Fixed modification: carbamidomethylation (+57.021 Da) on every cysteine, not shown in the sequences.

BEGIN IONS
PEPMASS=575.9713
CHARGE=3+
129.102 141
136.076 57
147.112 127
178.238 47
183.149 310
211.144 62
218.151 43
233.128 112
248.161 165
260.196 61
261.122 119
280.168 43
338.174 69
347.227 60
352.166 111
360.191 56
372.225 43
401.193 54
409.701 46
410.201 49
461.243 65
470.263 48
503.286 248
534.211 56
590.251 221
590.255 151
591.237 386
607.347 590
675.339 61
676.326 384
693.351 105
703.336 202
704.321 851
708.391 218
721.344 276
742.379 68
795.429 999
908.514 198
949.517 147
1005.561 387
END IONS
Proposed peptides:
1. QGPMHGLPISTPYVTK	0.99
Mods: none
Calculated mass: 1724.8920 Da
Error: +0.1 ppm
Bond coverage: 8 of 15
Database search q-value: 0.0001
Residues whose order the peaks leave open: Q1-L7, P12-Y13
Annotation:
y(1)-H2O 129.102
Y immonium 136.076
y(1) 147.112
internal LP-CO 183.149
internal LP 211.144
internal PY-CO 233.128
y(2) 248.161
internal PY 261.122
y(3) 347.227
b(7)-H2O 2+ 352.166
internal PYV 360.191
b(8)-NH3 2+ 401.193
b(8) 2+ 409.701
y(9) 2+ 503.286
b(5)-NH3 534.211
b(6)-H2O 590.251
b(6)-NH3 591.237
y(5) 607.347
a(7) 693.351
b(7)-H2O 703.336
b(7)-NH3 704.321
y(6) 708.391
b(7) 721.344
y(7) 795.429
y(8) 908.514
y(9) 1005.561

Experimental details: The study's record names Spodoptera frugiperda and Trichoplusia ni. Digested with trypsin. Peaks come from MaxQuant's processed lists, in which most multiply charged fragments are given as 1+.